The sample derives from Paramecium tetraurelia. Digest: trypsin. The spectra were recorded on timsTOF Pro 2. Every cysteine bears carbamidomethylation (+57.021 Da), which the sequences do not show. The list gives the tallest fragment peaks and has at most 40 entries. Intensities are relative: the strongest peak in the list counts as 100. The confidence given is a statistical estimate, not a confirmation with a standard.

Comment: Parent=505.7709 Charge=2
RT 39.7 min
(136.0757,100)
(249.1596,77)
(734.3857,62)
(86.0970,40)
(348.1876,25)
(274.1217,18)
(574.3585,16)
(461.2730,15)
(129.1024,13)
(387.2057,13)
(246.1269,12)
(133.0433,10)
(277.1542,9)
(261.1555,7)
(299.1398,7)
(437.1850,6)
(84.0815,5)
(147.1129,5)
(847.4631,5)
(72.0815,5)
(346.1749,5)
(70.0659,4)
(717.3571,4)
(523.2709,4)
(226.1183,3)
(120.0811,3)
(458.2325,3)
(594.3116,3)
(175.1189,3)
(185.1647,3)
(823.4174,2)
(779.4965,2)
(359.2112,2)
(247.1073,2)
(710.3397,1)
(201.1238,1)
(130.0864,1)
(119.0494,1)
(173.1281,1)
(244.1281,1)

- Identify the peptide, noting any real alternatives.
  YICLISNK
How sure: 0.99

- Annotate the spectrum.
  m/z 84.08: imm K-NH3
m/z 86.10: imm L/I
m/z 129.10: y1-H2O
m/z 130.09: y1-NH3
m/z 133.04: imm C(cam)
m/z 136.08: imm Y
m/z 147.11: y1
m/z 173.13: internal-IS-CO
m/z 201.12: internal-IS
m/z 244.13: y2-NH3
m/z 246.13: internal-IC-CO
m/z 249.16: a2
m/z 261.16: y2
m/z 274.12: internal-IC
m/z 277.15: b2
m/z 348.19: y3
m/z 387.21: internal-ICL
m/z 437.19: b3
m/z 461.27: y4
m/z 574.36: y5
m/z 717.36: y6-NH3
m/z 734.39: y6
m/z 847.46: y7

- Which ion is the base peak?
  It is imm Y at m/z 136.0757: the immonium ion of tyrosine.

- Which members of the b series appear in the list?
  b2 and b3.